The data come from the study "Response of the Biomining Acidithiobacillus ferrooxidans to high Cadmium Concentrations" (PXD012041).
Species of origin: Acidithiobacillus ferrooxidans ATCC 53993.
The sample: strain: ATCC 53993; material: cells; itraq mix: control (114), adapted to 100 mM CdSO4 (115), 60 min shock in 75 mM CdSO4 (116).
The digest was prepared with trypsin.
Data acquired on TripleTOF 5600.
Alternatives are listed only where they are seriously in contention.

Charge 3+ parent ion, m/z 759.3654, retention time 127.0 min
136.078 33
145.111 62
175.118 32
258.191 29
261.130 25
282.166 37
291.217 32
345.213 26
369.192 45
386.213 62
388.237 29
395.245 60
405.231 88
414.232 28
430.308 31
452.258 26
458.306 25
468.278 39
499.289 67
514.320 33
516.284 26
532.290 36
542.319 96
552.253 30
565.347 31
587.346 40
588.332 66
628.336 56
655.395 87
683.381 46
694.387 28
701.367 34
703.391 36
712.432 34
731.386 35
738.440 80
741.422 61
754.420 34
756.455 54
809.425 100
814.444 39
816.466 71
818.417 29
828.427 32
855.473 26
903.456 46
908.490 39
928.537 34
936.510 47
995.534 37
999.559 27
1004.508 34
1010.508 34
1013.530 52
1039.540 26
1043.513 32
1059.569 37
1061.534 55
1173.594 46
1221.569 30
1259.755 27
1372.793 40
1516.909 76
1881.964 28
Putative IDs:
1. (itraq4)-IHGLEDVM(ox)YGEMLELPGGR (prob. 75%)
2. (itraq4)-IHGLEDVMYGEM(ox)LELPGGR (prob. 25%)
Same sequence; the site is what is uncertain.
Peak annotations, taking the likeliest candidate: 175.12 (y(1) +R), 386.21 (y(4) +PGG), 499.29 (y(5) +L), 628.34 (y(6) +E), 741.42 (y(7) +L), 1221.57 (y(11)), 258.19 (b(1) +(itraq4)-I), 395.25 (b(2) +H), 565.35 (b(4) +GL), 694.39 (b(5) +E), 809.43 (b(6) +D), 908.49 (b(7) +V), 369.19 (y(4)-17), 136.08 (imm Y)